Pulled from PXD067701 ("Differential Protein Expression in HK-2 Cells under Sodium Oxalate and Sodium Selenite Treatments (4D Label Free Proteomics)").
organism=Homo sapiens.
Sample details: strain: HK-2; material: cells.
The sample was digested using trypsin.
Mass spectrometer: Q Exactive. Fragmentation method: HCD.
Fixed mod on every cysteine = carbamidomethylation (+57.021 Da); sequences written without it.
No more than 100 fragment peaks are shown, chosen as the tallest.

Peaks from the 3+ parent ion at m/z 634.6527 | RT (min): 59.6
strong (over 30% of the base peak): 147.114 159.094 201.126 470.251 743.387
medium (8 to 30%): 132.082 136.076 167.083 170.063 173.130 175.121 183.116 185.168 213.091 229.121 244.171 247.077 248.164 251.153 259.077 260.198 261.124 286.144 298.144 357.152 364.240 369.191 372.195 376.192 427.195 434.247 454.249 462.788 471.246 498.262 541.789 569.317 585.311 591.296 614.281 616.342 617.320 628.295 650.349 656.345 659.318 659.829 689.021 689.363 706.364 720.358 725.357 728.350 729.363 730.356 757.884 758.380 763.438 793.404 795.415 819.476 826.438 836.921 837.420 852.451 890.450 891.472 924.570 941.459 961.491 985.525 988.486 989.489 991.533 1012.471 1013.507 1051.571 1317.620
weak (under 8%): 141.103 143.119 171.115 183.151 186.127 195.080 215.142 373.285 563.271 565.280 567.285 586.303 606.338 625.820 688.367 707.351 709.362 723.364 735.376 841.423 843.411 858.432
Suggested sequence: WPTSLPSGDAFSSVGTHR [confident, 99%]
Modifications: none | Theoretical neutral mass: 1900.9068 Da | Matched intensity: 25% | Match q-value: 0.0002 | Source protein: Ceramide transfer protein (CERT1, Q9Y5P4) | Position in protein: 349-366 | Organism: Homo sapiens | Neutral mass: 1900.936 Da
Matched peaks:
- imm(W), 159.094
- y1+, 175.121
- int PTS, 286.144
- y7++, 372.195
- y4+, 470.251
- b5-H2O+, 567.285
- y5+, 569.317
- b5+, 585.311
- y6+, 656.345
- y13++, 659.318
- y14-NH3++, 707.351
- y7-H2O+, 725.357
- y7+, 743.387
- y17++, 858.432
- y8+, 890.450
- b9+, 941.459
- y9+, 961.491
- b10+, 1012.471
- y13+, 1317.620